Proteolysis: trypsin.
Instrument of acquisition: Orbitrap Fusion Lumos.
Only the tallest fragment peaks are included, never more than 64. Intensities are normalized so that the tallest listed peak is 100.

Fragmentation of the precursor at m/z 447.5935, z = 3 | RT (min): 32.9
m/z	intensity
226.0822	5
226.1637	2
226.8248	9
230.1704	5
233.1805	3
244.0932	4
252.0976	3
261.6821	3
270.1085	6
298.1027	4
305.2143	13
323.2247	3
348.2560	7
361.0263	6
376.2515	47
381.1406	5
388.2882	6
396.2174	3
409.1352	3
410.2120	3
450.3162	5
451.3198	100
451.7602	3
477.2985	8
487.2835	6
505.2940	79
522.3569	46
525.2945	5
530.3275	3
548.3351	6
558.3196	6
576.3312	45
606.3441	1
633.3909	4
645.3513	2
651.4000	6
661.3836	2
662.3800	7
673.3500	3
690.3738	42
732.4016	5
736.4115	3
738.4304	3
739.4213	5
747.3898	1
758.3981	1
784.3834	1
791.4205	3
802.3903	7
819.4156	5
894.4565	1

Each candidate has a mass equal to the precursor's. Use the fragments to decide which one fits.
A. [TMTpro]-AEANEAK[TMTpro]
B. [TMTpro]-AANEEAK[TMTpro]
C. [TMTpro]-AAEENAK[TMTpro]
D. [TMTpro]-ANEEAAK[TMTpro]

[TMTpro]-AEANEAK[TMTpro], candidate A. Matched b and y ions stand at 10 for A, 8 for B, 7 for C and 6 for D.

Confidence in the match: fairly high, 95%
Fragment annotation: internal-NE-18 (226.08), y1^2 (226.16), internal-NE (244.09), y2^2 (261.68), whole tag (305.21), a1 (348.26), b1 (376.25), y1 (451.32), a2 (477.30), b2-18 (487.28), b2 (505.29), y2 (522.36), a3 (548.34), b3-18 (558.32), b3 (576.33), y3-18 (633.39), y3 (651.40), a4 (662.38), b4-17 (673.35), b4 (690.37), a5 (791.42), b5-17 (802.39), b5 (819.42)